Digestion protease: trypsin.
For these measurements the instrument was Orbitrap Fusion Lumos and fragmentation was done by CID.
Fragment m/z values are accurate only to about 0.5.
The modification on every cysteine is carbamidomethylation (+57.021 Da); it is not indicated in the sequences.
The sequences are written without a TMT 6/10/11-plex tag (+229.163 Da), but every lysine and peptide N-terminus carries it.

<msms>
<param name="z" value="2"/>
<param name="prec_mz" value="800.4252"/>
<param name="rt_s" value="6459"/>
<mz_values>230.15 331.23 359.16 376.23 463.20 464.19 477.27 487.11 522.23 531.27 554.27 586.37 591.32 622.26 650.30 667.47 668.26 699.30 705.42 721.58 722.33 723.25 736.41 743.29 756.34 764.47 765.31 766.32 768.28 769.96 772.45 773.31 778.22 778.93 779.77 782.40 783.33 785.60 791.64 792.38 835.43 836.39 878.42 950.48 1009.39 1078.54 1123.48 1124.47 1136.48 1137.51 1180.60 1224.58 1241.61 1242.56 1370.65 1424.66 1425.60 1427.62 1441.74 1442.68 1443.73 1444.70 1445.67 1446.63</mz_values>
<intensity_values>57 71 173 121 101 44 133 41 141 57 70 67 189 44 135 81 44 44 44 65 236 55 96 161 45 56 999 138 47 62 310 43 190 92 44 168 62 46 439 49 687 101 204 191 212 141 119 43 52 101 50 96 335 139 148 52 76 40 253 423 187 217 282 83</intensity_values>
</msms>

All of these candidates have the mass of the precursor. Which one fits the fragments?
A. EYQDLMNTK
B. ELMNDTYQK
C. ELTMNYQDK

Answer: A

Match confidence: very strong
Fragment matches:
  331.23 a1
  359.16 b1
  376.23 y1
  477.27 y2
  522.23 b2
  591.32 y3
  622.26 a3
  650.30 b3
  705.42 y4-NH3
  722.33 y4
  723.25 y4 isotope
  765.31 b4
  766.32 b4 isotope
  791.64 prec-H2O 2+
  835.43 y5
  836.39 y5 isotope
  878.42 b5
  950.48 y6
  1009.39 b6
  1078.54 y7
  1123.48 b7
  1124.47 b7 isotope
  1224.58 b8
  1241.61 y8
  1242.56 y8 isotope